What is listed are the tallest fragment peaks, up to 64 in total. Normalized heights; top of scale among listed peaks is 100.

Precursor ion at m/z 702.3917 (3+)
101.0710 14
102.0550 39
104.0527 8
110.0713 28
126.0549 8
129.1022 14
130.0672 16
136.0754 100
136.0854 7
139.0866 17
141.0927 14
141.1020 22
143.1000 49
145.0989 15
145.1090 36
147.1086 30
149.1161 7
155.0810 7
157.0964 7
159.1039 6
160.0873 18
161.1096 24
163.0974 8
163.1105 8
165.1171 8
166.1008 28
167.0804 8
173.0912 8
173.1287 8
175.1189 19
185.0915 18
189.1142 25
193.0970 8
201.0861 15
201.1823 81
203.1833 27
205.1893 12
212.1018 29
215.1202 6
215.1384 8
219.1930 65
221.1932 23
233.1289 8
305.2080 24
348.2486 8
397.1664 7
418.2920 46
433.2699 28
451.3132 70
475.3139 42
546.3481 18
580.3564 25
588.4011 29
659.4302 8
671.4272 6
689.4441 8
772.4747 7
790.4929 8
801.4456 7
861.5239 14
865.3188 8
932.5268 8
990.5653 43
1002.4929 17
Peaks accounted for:
136.0754  imm. Y
451.3132  y1
418.2920  b1
990.5653  b7
475.3139  b2
102.0550  imm. E
588.4011  b3
580.3564  y2
305.2080  whole tag
1002.4929  y6
861.5239  b6
689.4441  b4
790.4929  b5
772.4747  b5-H2O
671.4272  b4-H2O
Proposed peptide: [iTRAQ8plex]-LGITTAEISDGYEK[iTRAQ8plex]
Assignment confidence: 99%
Runners-up: none
Mods: an iTRAQ 8-plex tag on the N-terminus and an iTRAQ 8-plex tag on K14; Formula: C79[13C]14H153N21[15N]2O31; Theoretical neutral mass: 2104.1513 Da; Error: +0.9 ppm; Intensity explained: 36%; Cleavages seen: 10 of 13; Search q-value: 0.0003; Precursor neutral mass: 2104.153 Da; Order not shown by the fragments: S9-Y12

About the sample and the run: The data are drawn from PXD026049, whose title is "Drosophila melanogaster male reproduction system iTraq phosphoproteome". Taxonomy: Drosophila melanogaster. Sample details: material: male reproductive system (testis, accessory gland, ejaculatory duct, ejaculatory bulb); extract: TiO2 phosphopeptide enrichment; mixed conditions: Wolbachia wMel-infected and uninfected males, 3 replicates each. Proteolytic enzyme: trypsin. Fragment spectra were generated by HCD and measured on Q Exactive HF.